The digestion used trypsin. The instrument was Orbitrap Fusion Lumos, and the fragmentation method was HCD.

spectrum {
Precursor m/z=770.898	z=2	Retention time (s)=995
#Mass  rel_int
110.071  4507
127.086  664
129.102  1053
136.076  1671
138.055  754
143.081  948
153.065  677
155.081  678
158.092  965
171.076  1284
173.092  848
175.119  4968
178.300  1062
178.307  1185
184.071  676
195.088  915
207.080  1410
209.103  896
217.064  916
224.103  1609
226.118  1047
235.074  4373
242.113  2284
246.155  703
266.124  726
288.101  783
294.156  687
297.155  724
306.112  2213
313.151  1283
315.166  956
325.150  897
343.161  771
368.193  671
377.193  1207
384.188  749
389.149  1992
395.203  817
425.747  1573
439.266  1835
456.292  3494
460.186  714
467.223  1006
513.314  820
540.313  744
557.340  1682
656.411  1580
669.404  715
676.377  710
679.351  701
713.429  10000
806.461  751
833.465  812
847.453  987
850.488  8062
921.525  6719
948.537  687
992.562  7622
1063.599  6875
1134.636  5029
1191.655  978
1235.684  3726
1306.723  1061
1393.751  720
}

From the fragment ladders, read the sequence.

Neutral precursor mass: 1539.781 Da, from m/z 770.898 at charge 2+.

y series from the C-terminal end, starting value H2O + H+ (19.018):
y1 175.119: +156.101 = R
y2 246.155: +71.036 = A
y4 456.292: +210.137 = a gap consistent with L/I + P
y5 557.340: +101.048 = T
y6 656.411: +99.071 = V
y7 713.429: +57.018 = G
y8 850.488: +137.059 = H
y9 921.525: +71.037 = A
y10 992.562: +71.037 = A
y11 1063.599: +71.037 = A
y12 1134.636: +71.037 = A
y13 1235.684: +101.048 = T
y14 1306.723: +71.039 = A
y15 1393.751: +87.028 = S
Delta (MH+ - last y): 147.04 = M(+15.99)

For the b series, read from the N-terminus and start from a proton (1.007):
b2 235.074: +234.067 = a gap consistent with C + M, or M(+15.99) + S
b3 306.112: +71.038 = A

That gives M[Oxidation]SATAAAAHGVT[210.137]AR; these steps do not settle the rest.

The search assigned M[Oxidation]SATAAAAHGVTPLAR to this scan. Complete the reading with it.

Gap 210.137 -> PL (210.137)
The peptide's calculated mass is 1539.783 Da.

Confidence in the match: 0.99
Peak labels: {"713.429": "y7", "850.488": "y8", "992.562": "y10", "1063.599": "y11", "921.525": "y9", "1134.636": "y12", "175.119": "y1", "110.071": "imm. H", "235.074": "b2", "1235.684": "y13", "456.292": "y4", "242.113": "b3-CH4SO", "306.112": "b3", "389.149": "b4-H2O", "439.266": "y4-NH3", "557.340": "y5", "656.411": "y6", "425.747": "y8++", "207.080": "a2", "171.076": "b2-CH4SO", "1306.723": "y14", "158.092": "y1-NH3", "315.166": "ATAA internal", "143.081": "AA internal", "217.064": "b2-H2O", "195.088": "HG internal", "209.103": "AH internal", "173.092": "AT internal", "395.203": "HGVT internal", "833.465": "y8-NH3", "288.101": "b3-H2O", "343.161": "b4-CH4SO", "540.313": "y5-NH3", "266.124": "AHG internal", "1393.751": "y15", "460.186": "b5-H2O", "246.155": "y2", "294.156": "HGV internal", "155.081": "AT-H2O internal"}